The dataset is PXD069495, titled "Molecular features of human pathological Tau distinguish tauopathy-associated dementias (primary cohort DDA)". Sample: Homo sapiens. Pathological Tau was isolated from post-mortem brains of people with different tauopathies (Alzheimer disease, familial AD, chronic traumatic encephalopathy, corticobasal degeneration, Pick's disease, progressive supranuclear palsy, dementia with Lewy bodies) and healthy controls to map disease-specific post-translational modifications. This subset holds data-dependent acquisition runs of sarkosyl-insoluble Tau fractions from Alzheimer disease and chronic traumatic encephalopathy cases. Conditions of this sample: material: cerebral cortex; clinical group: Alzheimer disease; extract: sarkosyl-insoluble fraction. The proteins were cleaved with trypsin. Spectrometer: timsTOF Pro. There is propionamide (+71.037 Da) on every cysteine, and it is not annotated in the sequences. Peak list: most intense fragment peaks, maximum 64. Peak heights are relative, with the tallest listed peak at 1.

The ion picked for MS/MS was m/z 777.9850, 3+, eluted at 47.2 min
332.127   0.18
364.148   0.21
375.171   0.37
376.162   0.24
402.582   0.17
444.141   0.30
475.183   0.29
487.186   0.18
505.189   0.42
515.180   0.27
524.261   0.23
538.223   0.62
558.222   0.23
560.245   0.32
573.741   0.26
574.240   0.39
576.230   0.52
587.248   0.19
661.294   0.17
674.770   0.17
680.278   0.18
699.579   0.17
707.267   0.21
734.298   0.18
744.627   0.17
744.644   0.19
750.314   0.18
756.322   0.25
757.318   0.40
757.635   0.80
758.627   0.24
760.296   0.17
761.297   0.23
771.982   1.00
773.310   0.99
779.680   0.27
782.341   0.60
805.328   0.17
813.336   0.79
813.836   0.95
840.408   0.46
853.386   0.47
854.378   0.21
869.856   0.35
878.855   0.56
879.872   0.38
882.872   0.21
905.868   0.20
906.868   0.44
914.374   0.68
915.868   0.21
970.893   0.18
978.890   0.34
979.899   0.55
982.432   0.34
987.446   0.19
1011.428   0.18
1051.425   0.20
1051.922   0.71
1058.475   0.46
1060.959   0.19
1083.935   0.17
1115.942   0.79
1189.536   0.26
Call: TQ(-17.03)YEAMASSNM(+15.99)HEAEEWYR 0.60
Neutral mass: 2330.933 Da
Peak annotations:
prec-H2O^3 771.98
y13^2 iso1 813.84
y13^2 813.34
y18^2 1115.94
y17-NH3^2 1051.92
y15^2 914.37
y5 782.34
y14^2 878.86
b5 576.23
y6 853.39
b4 505.19
y14-H2O^2 869.86
y16^2 978.89
y7 982.43
y8^2 560.25
int. Q(-17.03)YEA 475.18
y3 524.26
b5-H2O 558.22
b6 707.27
int. YEA 364.15
y15-NH3^2 905.87
y17-H2O^2 1051.43
int. EAM 332.13
y11^2 734.30
b4-H2O 487.19
y18-CH4SO^2 1083.94
b7-H2O 760.30